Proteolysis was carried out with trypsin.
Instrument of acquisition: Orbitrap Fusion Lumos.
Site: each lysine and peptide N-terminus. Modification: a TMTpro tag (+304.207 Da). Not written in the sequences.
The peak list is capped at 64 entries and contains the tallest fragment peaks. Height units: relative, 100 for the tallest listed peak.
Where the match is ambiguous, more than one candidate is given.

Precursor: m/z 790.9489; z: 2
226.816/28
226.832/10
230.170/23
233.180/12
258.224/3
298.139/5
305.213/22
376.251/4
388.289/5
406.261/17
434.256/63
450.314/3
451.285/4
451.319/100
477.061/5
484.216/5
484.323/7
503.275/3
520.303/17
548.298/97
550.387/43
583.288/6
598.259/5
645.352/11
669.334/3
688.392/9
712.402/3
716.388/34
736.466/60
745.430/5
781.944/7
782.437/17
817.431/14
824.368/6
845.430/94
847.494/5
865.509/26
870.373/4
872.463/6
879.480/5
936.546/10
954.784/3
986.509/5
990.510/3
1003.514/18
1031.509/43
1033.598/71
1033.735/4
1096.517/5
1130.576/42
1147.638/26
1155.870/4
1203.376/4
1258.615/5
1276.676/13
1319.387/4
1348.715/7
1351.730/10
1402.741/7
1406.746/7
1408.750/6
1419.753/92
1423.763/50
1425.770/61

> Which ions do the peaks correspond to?
451.32 = y1, 548.30 = b2, 845.43 = b5, 1033.60 = y6, 434.26 = b1, 736.47 = y3, 1031.51 = b6, 550.39 = y2, 1130.58 = b7, 716.39 = b4, 865.51 = y4, 1147.64 = y7, 305.21 = whole tag, 1003.51 = a6, 782.44 = parent-NH3^2, 520.30 = a2, 406.26 = a1, 817.43 = a5, 645.35 = b3, 936.55 = y5, 688.39 = a4, 781.94 = parent-H2O^2, 583.29 = internal-PAEWV, 847.49 = y4-H2O, 484.22 = internal-PAEW, 298.14 = internal-PAE

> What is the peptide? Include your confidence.
ENPAEWVK, firm

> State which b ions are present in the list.
b1, b2, b3, b4, b5, b6 and b7.